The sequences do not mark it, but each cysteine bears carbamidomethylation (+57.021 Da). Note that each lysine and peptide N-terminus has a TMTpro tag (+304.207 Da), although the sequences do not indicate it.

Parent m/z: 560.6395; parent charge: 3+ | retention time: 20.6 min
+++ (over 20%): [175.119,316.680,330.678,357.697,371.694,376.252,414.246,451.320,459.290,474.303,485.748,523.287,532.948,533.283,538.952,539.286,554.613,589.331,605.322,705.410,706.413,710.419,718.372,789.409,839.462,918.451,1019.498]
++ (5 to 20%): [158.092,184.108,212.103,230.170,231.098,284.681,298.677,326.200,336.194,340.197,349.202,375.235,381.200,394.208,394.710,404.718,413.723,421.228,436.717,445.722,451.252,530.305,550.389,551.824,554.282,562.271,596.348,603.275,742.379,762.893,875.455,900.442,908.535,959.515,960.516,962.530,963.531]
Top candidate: QGDHVECVK
Posterior probability: 99%
Modified residues: only the fixed ones
Error: +0.5 ppm
Explained intensity: 17%
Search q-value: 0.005
Marked peaks:
371.694: b4^2
421.228: b5^2
451.320: y1
485.748: b6^2
550.389: y2
605.322: b3
710.419: y3
742.379: b4
839.462: y4

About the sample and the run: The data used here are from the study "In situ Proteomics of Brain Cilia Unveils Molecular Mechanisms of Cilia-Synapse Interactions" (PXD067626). The biological source of the sample is Mus musculus. The peptides result from digestion with trypsin. Precursor fragmentation: HCD.